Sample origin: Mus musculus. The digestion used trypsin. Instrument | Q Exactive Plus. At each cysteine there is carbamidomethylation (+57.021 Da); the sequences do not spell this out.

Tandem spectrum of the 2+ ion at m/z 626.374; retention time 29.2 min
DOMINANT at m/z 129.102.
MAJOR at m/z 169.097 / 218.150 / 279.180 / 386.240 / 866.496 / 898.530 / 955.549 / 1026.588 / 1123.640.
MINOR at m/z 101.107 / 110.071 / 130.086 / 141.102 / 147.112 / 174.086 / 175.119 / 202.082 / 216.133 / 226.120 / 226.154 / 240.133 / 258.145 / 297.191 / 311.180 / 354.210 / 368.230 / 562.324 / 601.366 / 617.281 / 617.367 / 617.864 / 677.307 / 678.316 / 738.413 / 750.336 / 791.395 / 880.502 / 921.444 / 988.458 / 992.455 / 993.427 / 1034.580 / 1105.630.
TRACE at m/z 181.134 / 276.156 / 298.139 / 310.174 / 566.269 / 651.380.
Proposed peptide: KPAGPSISKPAAK 99%
Modifications: none | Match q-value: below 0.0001 | Organism: Mus musculus
Peak annotations: 147.112 = y1; 218.150 = y2; 386.240 = y4; 601.366 = y6; 898.530 = y9; 955.549 = y10; 1026.588 = y11; 1123.640 = y12; 562.324 = y12^2; 226.154 = b2; 297.191 = b3; 354.210 = b4; 651.380 = b7; 738.413 = b8; 866.496 = b9; 1034.580 = b11; 1105.630 = b12; 129.102 = y1-H2O; 130.086 = y1-NH3; 368.230 = y4-H2O; 279.180 = b3-H2O; 101.107 = a1; 617.367 = parent-H2O^2; 617.864 = parent-NH3^2; 141.102 = int. PA-CO; 169.097 = int. PA; 216.133 = int. SK; 240.133 = int. PAA